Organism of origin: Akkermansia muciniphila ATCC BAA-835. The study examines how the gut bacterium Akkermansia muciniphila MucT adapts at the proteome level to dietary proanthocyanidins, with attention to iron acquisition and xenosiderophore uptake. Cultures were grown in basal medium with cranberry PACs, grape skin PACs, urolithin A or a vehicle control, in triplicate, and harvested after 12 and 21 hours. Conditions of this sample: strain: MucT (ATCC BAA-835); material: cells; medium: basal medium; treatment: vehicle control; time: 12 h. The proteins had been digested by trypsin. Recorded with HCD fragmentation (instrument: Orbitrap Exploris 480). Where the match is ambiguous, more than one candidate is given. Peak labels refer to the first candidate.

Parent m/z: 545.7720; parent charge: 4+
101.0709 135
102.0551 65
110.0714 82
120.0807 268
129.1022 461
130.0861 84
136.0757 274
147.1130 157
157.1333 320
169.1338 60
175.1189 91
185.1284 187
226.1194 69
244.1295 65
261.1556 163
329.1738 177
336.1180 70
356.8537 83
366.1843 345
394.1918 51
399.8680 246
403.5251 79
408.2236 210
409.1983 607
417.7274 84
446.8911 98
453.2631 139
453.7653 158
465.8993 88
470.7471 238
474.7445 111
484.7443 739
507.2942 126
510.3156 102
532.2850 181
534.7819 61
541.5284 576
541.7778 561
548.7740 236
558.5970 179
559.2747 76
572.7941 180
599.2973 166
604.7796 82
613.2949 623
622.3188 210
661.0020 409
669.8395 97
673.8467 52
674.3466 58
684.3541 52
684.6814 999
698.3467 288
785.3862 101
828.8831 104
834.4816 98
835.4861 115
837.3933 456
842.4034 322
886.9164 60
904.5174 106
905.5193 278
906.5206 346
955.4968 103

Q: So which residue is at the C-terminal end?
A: The residue is lysine (K).

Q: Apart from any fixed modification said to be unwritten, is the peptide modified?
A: No, nothing to report.

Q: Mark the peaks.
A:
Q immonium	101.0709
E immonium	102.0551
H immonium	110.0714
F immonium	120.0807
y1-H2O+	129.1022
y1-NH3+	130.0861
Y immonium	136.0757
y1+	147.1130
y2-NH3+	244.1295
y2+	261.1556
GYD internal	336.1180
b9+++	366.1843
y3+	408.2236
b10+++	409.1983
b11+++	446.8911
b12+++	465.8993
b8++	484.7443
y4+	507.2942
b9++	548.7740
b14+++	558.5970
b10-NH3++	604.7796
b10++	613.2949
y5+	622.3188
b11++	669.8395
b12++	698.3467
y6+	785.3862
b14-NH3++	828.8831
b14++	837.3933
y7+	842.4034
y8+	955.4968

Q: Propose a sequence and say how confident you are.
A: FRGRENAHQELGYDVFNK
P(correct): 0.99
Not ruled out: none

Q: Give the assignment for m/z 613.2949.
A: The peak at m/z 613.2949 comes from b10++, that is, the first 10 residues (FRGRENAHQE), charge 2+.